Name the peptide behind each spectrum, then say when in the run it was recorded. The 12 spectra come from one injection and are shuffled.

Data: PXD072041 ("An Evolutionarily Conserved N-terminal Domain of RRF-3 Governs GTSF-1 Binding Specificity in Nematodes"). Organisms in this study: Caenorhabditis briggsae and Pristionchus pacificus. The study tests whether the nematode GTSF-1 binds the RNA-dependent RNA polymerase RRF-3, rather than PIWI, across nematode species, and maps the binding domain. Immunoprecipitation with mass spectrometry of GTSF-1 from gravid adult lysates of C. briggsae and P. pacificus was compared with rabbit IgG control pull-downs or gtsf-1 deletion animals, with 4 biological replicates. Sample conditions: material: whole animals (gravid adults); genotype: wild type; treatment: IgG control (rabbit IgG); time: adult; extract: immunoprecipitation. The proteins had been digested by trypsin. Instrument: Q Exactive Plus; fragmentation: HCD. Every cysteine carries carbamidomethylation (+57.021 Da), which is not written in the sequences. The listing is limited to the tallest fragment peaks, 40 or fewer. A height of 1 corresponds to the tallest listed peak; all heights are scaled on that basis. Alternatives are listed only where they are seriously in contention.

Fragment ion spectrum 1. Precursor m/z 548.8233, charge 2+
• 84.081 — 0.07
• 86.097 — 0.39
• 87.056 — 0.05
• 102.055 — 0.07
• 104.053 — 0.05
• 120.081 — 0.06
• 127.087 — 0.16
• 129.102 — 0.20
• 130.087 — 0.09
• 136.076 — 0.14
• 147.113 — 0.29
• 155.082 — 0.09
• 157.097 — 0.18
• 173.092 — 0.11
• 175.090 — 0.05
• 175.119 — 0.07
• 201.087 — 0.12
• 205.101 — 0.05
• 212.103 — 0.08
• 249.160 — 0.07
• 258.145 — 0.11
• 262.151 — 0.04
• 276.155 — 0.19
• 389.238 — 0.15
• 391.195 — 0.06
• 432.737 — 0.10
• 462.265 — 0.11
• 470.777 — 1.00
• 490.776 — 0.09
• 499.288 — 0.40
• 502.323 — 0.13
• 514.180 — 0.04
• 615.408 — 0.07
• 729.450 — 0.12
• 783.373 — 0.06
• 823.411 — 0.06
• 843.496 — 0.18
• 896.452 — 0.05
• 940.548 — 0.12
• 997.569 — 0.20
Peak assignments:
  84.081 imm(K-NH3)
  86.097 imm(L/I)
  87.056 imm(N)
  102.055 imm(E)
  127.087 int. GP-CO
  129.102 a2
  130.087 y1-NH3
  147.113 y1
  155.082 int. GP
  157.097 b2
  212.103 int. PN
  258.145 y2-H2O
  276.155 y2
  389.238 y3
  462.265 y8-NH3^2
  470.777 y8^2
  490.776 y9-NH3^2
  499.288 y9^2
  502.323 y4
  615.408 y5
  729.450 y6
  843.496 y7
  940.548 y8
  997.569 y9
Best hit: VGPNNLLIEK
ID confidence: firm
RT: 63.9 min

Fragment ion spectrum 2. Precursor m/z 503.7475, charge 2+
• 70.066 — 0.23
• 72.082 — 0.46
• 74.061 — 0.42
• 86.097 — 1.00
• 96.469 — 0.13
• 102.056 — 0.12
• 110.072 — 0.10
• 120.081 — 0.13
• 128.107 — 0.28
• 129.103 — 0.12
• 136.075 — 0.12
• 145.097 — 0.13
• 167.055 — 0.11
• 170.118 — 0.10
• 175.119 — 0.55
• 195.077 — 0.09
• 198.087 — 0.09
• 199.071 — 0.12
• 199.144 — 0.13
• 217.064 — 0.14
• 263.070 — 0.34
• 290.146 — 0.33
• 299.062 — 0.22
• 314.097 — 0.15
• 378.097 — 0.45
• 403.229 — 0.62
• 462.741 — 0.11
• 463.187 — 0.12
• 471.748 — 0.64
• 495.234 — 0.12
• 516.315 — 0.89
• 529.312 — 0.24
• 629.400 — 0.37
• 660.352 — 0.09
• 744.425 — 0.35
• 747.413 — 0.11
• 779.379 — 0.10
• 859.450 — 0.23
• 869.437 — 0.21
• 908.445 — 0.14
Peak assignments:
  86.097 imm(L/I)
  175.119 y1
  199.071 b2-CH4SO
  263.070 b2
  290.146 y2
  314.097 b3-CH4SO
  378.097 b3
  403.229 y3
  471.748 parent-CH4SO^2
  495.234 parent-NH3^2
  516.315 y4
  629.400 y5
  744.425 y6
  859.450 y7
Best hit: M(+15.99)DDILIDR
ID confidence: firm
RT: 57.2 min

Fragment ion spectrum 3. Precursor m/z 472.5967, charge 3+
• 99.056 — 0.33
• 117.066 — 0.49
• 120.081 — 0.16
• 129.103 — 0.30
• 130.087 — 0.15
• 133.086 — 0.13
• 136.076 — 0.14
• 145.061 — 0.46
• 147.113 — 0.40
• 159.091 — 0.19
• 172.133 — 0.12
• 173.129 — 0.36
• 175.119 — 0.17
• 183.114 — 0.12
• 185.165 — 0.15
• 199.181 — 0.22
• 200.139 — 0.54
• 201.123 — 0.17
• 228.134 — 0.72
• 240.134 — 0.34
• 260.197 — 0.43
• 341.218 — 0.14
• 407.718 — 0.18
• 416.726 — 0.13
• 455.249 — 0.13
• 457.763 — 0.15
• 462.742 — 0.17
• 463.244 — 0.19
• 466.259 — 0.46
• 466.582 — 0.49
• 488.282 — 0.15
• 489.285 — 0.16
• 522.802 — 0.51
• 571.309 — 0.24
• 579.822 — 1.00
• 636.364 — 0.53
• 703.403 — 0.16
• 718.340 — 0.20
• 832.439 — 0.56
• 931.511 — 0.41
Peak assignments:
  117.066 a2
  129.103 y1-H2O
  130.087 y1-NH3
  145.061 b2
  147.113 y1
  173.129 int. SL-CO
  183.114 int. SL-H2O
  200.139 int. KA
  201.123 int. SL
  228.134 int. LN
  240.134 b3-H2O
  260.197 y2
  341.218 int. LNL
  407.718 y7-H2O^2
  416.726 y7^2
  466.259 y8^2
  522.802 y9^2
  571.309 y10-NH3^2
  579.822 y10^2
  636.364 y11^2
  703.403 y6
  832.439 y7
  931.511 y8
Best hit: GSLNLVEDKAELK
ID confidence: firm
RT: 59.4 min

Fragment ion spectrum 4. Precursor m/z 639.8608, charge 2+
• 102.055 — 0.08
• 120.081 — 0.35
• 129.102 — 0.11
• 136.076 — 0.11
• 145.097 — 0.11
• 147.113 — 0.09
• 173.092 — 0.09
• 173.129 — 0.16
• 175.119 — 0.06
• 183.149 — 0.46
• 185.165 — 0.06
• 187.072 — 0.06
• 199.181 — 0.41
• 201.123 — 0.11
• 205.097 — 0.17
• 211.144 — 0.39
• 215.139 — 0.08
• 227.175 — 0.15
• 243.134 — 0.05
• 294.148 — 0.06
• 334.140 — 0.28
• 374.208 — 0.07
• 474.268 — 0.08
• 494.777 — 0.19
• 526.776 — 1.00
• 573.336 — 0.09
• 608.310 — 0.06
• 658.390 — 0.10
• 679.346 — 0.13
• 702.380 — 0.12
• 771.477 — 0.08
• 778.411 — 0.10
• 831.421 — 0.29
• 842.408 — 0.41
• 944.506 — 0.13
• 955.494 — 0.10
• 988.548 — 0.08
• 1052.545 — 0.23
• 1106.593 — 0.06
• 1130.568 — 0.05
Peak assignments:
  129.102 y1-H2O
  136.076 imm(Y)
  147.113 y1
  173.129 int. SI-CO
  183.149 int. LP-CO
  199.181 a2
  201.123 int. SI
  211.144 int. LP
  227.175 b2
  294.148 y2
  374.208 int. PLY
  494.777 y9-CH4SO^2
  526.776 y9^2
  608.310 y5
  679.346 y6
  778.411 y7-CH4SO
  842.408 y7
  955.494 y8
  988.548 y9-CH4SO
  1052.545 y9
Best hit: LLPLYANSIM(+15.99)K
ID confidence: firm
RT: 76.4 min

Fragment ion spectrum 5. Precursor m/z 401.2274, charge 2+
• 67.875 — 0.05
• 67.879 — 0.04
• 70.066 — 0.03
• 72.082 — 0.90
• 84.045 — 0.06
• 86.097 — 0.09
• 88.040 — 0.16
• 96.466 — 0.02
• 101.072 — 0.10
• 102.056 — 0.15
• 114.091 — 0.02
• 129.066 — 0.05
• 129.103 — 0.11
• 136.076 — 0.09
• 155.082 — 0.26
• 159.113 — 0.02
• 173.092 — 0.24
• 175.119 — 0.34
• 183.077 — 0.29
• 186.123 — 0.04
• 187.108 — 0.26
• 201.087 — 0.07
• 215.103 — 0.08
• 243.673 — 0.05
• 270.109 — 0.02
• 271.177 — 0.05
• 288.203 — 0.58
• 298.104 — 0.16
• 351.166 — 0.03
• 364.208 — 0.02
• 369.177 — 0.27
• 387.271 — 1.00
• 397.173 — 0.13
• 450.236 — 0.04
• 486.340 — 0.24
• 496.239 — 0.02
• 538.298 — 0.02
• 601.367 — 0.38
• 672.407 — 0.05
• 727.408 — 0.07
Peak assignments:
  72.082 imm(V)
  84.045 imm(E-H2O)
  86.097 imm(L/I)
  88.040 imm(D)
  102.056 a1
  173.092 a2
  175.119 y1
  183.077 b2-H2O
  187.108 int. DV-CO
  201.087 b2
  215.103 int. DV
  243.673 y4^2
  271.177 y2-NH3
  288.203 y2
  298.104 b3-H2O
  387.271 y3
  397.173 b4-H2O
  486.340 y4
  496.239 b5-H2O
  601.367 y5
  672.407 y6
Best hit: EADVVLR
ID confidence: firm
RT: 38.0 min

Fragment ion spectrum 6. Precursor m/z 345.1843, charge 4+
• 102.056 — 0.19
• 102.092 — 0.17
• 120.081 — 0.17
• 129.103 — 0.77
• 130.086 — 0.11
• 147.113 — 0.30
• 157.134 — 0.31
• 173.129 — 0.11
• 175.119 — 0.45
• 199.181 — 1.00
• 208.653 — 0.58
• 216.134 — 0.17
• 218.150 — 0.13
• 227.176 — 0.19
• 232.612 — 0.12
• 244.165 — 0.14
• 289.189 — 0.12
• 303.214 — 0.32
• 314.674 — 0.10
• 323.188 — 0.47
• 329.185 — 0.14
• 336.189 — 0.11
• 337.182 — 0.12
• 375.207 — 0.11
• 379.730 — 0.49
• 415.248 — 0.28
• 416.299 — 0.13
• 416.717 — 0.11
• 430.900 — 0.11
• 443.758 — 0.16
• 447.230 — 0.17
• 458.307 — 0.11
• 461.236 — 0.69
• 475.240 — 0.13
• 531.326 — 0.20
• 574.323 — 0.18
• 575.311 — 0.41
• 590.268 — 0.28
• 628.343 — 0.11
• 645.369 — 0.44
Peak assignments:
  102.056 imm(E)
  175.119 y1
  208.653 y3^2
  216.134 b2
  303.214 y2
  314.674 y5-NH3^2
  323.188 y5^2
  329.185 parent-CH4SO^4
  379.730 y6^2
  415.248 y7^2
  416.299 y3
  430.900 y11^3
  443.758 y8^2
  531.326 y4
  628.343 y5-NH3
  645.369 y5
Best hit: SKM(+15.99)EGAINDIKR
ID confidence: firm
RT: 23.2 min

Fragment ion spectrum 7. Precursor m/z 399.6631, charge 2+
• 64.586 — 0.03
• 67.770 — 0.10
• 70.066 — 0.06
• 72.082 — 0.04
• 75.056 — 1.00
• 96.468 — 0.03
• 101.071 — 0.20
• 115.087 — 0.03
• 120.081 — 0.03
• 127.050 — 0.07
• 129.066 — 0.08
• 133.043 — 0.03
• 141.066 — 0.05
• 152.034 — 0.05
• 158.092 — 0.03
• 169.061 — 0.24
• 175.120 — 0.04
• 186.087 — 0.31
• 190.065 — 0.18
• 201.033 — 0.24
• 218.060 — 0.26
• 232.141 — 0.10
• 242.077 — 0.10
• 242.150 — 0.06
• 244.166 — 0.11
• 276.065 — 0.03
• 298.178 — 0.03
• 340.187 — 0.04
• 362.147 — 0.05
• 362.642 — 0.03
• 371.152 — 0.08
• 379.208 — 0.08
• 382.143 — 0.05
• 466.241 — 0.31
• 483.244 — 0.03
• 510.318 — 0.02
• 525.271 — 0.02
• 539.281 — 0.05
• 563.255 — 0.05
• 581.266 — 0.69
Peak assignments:
  120.081 imm(F)
  133.043 imm(C(cam))
  158.092 y1-NH3
  175.120 y1
  190.065 a2
  218.060 b2
  232.141 y2
  362.147 y6-H2O^2
  362.642 y6-NH3^2
  371.152 y6^2
  379.208 y3
  466.241 y4
  563.255 y5-H2O
  581.266 y5
Best hit: GCDSFGR
ID confidence: firm
RT: 21.5 min

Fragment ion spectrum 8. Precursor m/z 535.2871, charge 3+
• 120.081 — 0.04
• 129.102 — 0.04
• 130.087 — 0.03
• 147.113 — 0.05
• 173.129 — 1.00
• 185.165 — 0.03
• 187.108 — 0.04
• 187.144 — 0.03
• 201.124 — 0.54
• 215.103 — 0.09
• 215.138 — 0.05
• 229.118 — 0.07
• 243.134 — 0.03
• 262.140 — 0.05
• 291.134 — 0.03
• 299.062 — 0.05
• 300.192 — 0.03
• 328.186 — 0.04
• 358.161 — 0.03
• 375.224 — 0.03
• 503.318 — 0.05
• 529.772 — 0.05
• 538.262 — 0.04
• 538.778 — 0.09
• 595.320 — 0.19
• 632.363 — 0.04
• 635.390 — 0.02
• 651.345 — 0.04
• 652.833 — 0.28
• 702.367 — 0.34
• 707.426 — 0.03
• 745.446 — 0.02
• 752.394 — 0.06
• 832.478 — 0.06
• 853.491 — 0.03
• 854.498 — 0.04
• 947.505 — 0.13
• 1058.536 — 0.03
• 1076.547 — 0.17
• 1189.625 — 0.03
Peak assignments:
  129.102 y1-H2O
  130.087 y1-NH3
  147.113 y1
  173.129 a2
  187.108 int. VD-CO
  201.124 b2
  215.103 int. VD
  215.138 int. IE-CO
  229.118 int. DI
  243.134 int. IE
  262.140 y2
  300.192 b3
  328.186 int. LVD
  358.161 int. DIE
  375.224 y3
  503.318 y4
  529.772 y9-H2O^2
  538.778 y9^2
  595.320 y10^2
  632.363 y5
  652.833 y11^2
  702.367 y12^2
  745.446 y6
  832.478 y7
  947.505 y8
  1058.536 y9-H2O
  1076.547 y9
  1189.625 y10
Best hit: SLVDIEDSLEKLDK
ID confidence: firm
RT: 85.3 min

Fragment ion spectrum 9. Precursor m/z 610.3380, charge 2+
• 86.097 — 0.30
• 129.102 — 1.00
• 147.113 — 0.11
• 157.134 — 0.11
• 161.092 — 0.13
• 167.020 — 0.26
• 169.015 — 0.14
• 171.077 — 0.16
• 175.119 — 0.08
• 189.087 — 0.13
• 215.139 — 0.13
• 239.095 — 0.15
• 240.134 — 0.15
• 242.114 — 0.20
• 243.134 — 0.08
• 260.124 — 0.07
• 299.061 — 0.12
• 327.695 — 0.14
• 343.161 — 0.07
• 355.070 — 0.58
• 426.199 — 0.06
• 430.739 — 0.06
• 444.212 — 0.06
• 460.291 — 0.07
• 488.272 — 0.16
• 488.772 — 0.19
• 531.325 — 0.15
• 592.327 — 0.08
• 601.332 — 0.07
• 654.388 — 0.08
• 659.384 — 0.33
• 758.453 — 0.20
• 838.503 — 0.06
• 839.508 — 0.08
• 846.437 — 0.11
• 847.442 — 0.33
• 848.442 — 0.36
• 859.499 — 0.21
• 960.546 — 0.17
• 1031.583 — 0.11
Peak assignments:
  86.097 imm(L/I)
  161.092 a2
  171.077 b2-H2O
  175.119 y1
  189.087 b2
  242.114 b3-H2O
  260.124 b3
  343.161 b4-H2O
  444.212 b5-H2O
  460.291 y4
  531.325 y5
  601.332 parent-H2O^2
  659.384 y6
  758.453 y7
  859.499 y8
  960.546 y9
  1031.583 y10
Best hit: TSATTVQATLAR
ID confidence: firm
RT: 46.2 min

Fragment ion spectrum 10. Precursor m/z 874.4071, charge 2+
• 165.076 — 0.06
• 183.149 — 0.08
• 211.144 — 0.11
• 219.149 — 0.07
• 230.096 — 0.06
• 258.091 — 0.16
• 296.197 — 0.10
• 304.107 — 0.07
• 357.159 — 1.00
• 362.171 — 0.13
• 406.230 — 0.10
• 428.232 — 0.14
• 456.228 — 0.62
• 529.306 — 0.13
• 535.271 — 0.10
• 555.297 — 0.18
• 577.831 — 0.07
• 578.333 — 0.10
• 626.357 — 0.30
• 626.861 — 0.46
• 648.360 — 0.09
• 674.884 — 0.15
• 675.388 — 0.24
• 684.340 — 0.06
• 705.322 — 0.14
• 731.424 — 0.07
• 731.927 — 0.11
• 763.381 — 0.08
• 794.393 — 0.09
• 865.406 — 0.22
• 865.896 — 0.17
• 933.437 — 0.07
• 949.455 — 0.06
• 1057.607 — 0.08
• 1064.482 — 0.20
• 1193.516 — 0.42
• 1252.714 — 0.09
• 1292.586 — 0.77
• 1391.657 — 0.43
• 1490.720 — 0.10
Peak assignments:
  230.096 a2
  258.091 b2
  296.197 int. PVV
  357.159 b3
  406.230 y4
  428.232 a4
  456.228 b4
  535.271 y5
  555.297 b5
  648.360 y6
  684.340 b6
  763.381 y7
  794.393 y15^2
  865.406 parent-H2O^2
  865.896 parent-NH3^2
  949.455 y9
  1064.482 y10
  1193.516 y11
  1292.586 y12
  1391.657 y13
  1490.720 y14
Best hit: CPVVVEDDADIETSAK
ID confidence: firm
RT: 60.2 min

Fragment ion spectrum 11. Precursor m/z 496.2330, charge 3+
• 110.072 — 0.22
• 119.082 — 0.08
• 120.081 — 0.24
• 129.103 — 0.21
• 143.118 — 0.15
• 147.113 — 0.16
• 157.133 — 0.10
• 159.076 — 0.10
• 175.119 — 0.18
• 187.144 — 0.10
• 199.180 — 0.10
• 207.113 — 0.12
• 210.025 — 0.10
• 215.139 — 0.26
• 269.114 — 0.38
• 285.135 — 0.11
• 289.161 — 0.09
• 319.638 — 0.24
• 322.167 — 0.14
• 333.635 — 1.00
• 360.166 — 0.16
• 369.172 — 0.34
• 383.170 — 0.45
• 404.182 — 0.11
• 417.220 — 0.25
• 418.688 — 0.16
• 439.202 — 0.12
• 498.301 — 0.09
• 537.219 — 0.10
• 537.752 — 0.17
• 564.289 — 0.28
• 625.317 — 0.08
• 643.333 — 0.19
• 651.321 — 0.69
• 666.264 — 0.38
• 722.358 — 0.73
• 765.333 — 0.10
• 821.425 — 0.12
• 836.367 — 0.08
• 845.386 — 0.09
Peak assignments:
  110.072 imm(H)
  120.081 imm(F)
  159.076 int. AS
  175.119 y1
  269.114 b4^2
  285.135 b2
  289.161 y2
  333.635 b5^2
  383.170 b6^2
  404.182 b3-H2O
  417.220 y3
  418.688 b7^2
  537.219 b4
  564.289 y4
  651.321 y5
  666.264 b5
  722.358 y6
  765.333 b6
  821.425 y7
  836.367 b7
Best hit: HFHDEVASFQNR
ID confidence: firm
RT: 39.7 min

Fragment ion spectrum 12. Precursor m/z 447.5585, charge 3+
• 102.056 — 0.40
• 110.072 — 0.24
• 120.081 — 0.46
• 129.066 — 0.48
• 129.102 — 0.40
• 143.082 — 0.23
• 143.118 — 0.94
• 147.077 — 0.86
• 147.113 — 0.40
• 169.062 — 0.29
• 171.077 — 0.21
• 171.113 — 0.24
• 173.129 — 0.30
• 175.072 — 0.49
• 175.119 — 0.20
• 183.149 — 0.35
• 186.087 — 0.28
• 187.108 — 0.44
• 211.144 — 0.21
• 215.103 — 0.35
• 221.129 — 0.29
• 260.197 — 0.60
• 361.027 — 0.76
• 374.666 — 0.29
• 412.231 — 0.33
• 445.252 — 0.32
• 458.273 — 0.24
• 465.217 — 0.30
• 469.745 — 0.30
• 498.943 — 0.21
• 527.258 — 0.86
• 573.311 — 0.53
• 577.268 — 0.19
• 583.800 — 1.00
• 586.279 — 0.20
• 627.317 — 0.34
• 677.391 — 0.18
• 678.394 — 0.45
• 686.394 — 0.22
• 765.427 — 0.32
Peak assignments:
  110.072 imm(H)
  147.077 a2
  175.072 b2
  175.119 y1
  412.231 y7^2
  445.252 y4
  469.745 y8^2
  527.258 y9^2
  573.311 y5
  583.800 y10^2
  627.317 y11^2
  686.394 y6
Best hit: SSLDDHIQGVNR
ID confidence: firm
RT: 40.9 min